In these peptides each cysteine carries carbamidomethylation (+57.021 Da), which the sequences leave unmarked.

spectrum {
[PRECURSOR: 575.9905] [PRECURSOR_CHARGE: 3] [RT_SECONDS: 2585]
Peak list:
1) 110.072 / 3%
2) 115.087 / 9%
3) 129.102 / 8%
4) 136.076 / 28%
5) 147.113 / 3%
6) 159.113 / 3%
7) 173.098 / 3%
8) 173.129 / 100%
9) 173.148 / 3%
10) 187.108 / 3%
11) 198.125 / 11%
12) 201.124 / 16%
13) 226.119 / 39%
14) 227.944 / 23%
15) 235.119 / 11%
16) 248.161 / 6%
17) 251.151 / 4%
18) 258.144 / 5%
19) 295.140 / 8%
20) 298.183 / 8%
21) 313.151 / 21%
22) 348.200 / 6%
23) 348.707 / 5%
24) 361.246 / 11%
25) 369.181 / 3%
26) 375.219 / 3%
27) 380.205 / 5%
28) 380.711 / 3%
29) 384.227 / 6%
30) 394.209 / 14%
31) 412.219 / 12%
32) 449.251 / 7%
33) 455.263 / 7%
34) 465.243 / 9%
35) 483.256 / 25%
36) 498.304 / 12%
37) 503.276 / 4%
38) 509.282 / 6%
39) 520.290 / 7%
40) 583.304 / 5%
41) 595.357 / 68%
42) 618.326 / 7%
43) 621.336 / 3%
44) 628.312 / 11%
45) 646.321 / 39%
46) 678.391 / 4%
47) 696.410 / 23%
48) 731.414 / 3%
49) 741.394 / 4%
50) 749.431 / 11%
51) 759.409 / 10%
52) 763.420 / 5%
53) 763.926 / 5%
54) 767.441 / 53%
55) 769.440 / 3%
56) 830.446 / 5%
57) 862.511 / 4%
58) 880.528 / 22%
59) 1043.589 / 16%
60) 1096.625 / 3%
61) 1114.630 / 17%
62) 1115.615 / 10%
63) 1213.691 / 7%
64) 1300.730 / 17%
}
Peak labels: 147.113 [y1]; 248.161 [y2]; 361.246 [y3]; 498.304 [y4]; 595.357 [y5]; 298.183 [y5^2]; 696.410 [y6]; 348.707 [y6^2]; 767.441 [y7]; 384.227 [y7^2]; 880.528 [y8]; 1043.589 [y9]; 1114.630 [y10]; 1213.691 [y11]; 1300.730 [y12]; 763.420 [y14^2]; 509.282 [y14^3]; 201.124 [b2]; 129.102 [y1-18]; 678.391 [y6-18]; 749.431 [y7-18]; 375.219 [y7-18^2]; 862.511 [y8-18]; 1096.625 [y10-18]; 173.129 [a2]; 159.113 [int SV-28]; 187.108 [int SV]; 198.125 [int PQ-28]; 226.119 [int PQ]; 235.119 [int PH]; 251.151 [int HL]; 258.144 [int SVA]; 295.140 [int PQS-18]; 313.151 [int PQS]; 412.219 [int PQSV]; 449.251 [int TPHL]; 483.256 [int PQSVA]; 646.321 [int PQSVAY]; 110.072 [imm. H]; 136.076 [imm. Y]; 763.926 [y14^2+i]
Peptide: SLPQSVAYLATPHLTK
Posterior probability: 0.99
PTMs: none
Chemical formula: C79H128N20O23
Error: +2.1 ppm
Explained intensity: 81%
Observed mass: 1724.950 Da
Order not shown by the fragments: S1-L2, P3-Q4

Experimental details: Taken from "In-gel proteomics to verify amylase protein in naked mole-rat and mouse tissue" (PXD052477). The study's record names Mus musculus and Heterocephalus glaber. Sample details: extract: in-gel tryptic digest. Protease: trypsin. Spectra from Orbitrap Exploris 480, fragmentation method HCD.